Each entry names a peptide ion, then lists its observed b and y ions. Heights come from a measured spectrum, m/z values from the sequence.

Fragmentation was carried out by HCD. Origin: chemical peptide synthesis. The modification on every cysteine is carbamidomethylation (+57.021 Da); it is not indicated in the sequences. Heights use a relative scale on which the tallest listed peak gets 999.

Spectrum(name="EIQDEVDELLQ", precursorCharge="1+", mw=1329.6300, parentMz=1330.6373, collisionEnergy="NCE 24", m_z=[260.160, 371.193, 486.219, 502.287, 615.262, 617.314, 714.330, 716.383, 829.357, 845.425, 958.400, 960.452, 1071.484, 1088.511, 1184.568], i=[20, 20, 30, 20, 130, 30, 230, 40, 170, 10, 519, 30, 999, 40, 500], label=["y_2", "b_3", "b_4", "y_4", "b_5", "y_5", "b_6", "y_6", "b_7", "y_7", "b_8", "y_8", "b_9", "y_9", "b_10"])

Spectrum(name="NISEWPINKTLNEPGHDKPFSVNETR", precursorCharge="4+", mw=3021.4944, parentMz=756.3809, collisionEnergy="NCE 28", m_z=[175.119, 228.134, 276.167, 315.166, 443.890, 444.209, 475.241, 539.288, 630.288, 647.654, 665.331, 690.352, 705.353, 724.367, 727.341, 728.366, 742.368, 770.394, 798.412, 802.401, 860.438, 863.911, 903.452, 920.453, 932.463, 949.474, 954.468, 970.977, 1035.024, 1077.569, 1092.046, 1192.596, 1197.114, 1483.729], i=[39, 408, 145, 66, 26, 66, 39, 39, 53, 26, 79, 53, 39, 39, 39, 158, 513, 26, 841, 66, 539, 197, 66, 92, 999, 394, 26, 197, 39, 79, 105, 53, 145, 53], label=["y_1", "b_2", "y_2", "b_3", "y_11 3+", "b_4", "y_8 2+", "y_9 2+", "b_5", "y_17 3+", "y_11 2+", "y_18 3+", "y_6", "b_19 3+", "b_6", "y_19 3+", "y_13 2+", "b_13 2+", "y_21 3+", "b_21 3+", "y_22 3+", "y_15 2+", "y_23 3+", "y_16 2+", "y_24 3+", "y_8", "b_8", "y_17 2+", "y_18 2+", "y_9", "y_19 2+", "y_10", "y_21 2+", "y_13"])

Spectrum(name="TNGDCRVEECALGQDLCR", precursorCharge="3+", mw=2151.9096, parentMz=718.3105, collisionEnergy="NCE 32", m_z=[175.119, 216.098, 335.150, 431.216, 448.234, 563.261, 611.235, 646.753, 691.319, 748.341, 803.346, 861.425, 883.393, 932.462, 969.417, 1026.438, 1061.432, 1092.492, 1292.499], i=[170, 140, 60, 50, 210, 190, 40, 50, 160, 999, 40, 440, 240, 200, 490, 100, 100, 100, 120], label=["y_1", "b_2", "y_2", "y_7 2+", "y_3", "y_4", "b_10 2+", "b_11 2+", "y_5", "y_6", "b_7", "y_7", "y_14 2+", "y_8", "y_16 2+", "y_17 2+", "b_9", "y_9", "b_11"])

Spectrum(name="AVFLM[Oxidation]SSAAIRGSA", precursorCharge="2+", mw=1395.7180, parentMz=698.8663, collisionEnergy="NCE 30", m_z=[171.113, 177.087, 318.181, 390.210, 431.265, 483.737, 503.294, 540.279, 574.331, 578.301, 582.316, 613.814, 645.368, 654.342, 732.400, 819.432, 894.439, 966.467, 1079.551, 1163.624, 1226.620], i=[260, 20, 609, 270, 140, 130, 140, 130, 280, 80, 30, 140, 290, 30, 370, 999, 30, 769, 230, 50, 150], label=["b_2", "y_2", "b_3", "y_4", "b_4", "y_10 2+", "y_5", "y_11 2+", "y_6", "b_5", "b_11 2+", "y_12 2+", "y_7", "b_13 2+", "y_8", "y_9", "b_9", "y_10", "y_11", "b_11", "y_12"])

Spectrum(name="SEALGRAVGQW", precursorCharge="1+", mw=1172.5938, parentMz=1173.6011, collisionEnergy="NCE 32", m_z=[217.082, 288.119, 333.156, 401.203, 458.225, 560.283, 614.326, 685.363, 716.384, 773.405, 784.431, 841.453, 886.489, 957.526, 969.511], i=[80, 320, 40, 110, 60, 60, 500, 110, 80, 90, 150, 140, 60, 999, 390], label=["b_2", "b_3", "y_2", "b_4", "b_5", "y_5", "b_6", "b_7", "y_6", "y_7", "b_8", "b_9", "y_8", "y_9", "b_10"])

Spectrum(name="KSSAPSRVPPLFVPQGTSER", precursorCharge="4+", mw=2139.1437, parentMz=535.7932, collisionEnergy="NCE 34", m_z=[175.119, 216.134, 304.162, 339.164, 357.698, 374.203, 387.691, 391.194, 407.233, 437.225, 455.759, 456.266, 492.241, 504.285, 549.263, 560.827, 613.336, 634.362, 677.321, 683.896, 714.389, 774.374, 813.458, 873.442, 1120.647, 1267.716], i=[140, 30, 20, 10, 10, 20, 939, 40, 90, 20, 160, 80, 60, 160, 549, 829, 10, 879, 300, 170, 30, 999, 50, 30, 110, 40], label=["y_1", "b_2", "y_2", "y_6 2+", "b_7 2+", "b_4", "y_7 2+", "y_3", "b_8 2+", "y_8 2+", "b_9 2+", "b_13 3+", "y_4", "b_10 2+", "y_5", "b_11 2+", "y_17 3+", "b_12 2+", "y_6", "b_13 2+", "b_7", "y_7", "b_8", "y_8", "b_11", "b_12"])

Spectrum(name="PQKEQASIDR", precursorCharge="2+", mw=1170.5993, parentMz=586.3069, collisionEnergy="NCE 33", m_z=[175.119, 226.119, 290.146, 354.214, 473.751, 483.256, 490.262, 537.781, 561.299, 689.358, 818.400, 946.495, 997.495, 1074.554], i=[470, 719, 60, 70, 669, 100, 170, 100, 230, 300, 739, 999, 110, 120], label=["y_1", "b_2", "y_2", "b_3", "y_8 2+", "b_4", "y_4", "y_9 2+", "y_5", "y_6", "y_7", "y_8", "b_9", "y_9"])